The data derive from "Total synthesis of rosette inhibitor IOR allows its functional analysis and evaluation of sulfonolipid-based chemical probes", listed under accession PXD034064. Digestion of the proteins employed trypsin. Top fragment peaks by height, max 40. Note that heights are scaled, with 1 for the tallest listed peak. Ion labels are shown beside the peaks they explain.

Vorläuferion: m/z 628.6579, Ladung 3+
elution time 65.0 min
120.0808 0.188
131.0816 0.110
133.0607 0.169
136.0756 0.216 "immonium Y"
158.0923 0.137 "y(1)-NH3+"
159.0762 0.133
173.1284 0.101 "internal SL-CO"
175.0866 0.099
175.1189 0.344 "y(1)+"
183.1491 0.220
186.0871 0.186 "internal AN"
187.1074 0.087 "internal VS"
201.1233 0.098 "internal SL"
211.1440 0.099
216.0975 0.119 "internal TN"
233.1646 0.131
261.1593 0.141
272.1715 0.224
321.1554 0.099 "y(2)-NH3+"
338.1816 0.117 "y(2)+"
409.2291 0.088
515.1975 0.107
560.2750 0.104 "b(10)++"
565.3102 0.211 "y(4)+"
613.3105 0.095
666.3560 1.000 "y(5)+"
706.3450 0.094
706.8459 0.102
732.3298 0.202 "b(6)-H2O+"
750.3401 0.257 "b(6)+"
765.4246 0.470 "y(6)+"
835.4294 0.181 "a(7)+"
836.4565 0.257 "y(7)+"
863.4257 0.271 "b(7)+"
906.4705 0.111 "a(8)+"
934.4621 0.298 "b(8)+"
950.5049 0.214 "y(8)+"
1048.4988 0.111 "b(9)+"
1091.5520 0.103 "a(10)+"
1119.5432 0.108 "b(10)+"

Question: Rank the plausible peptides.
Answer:
1) EYRDVSLANAVTNLYR, probability 0.99

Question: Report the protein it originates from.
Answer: 60S ribosomal protein L18a (PTSG_07494, F2UIW2, Salpingoeca rosetta), residues 96 to 111.

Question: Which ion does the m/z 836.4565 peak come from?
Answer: m/z 836.4565 = y(7)+; the last 7 residues (AVTNLYR), charge 1+.

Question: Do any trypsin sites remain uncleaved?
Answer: n = 1; after R3.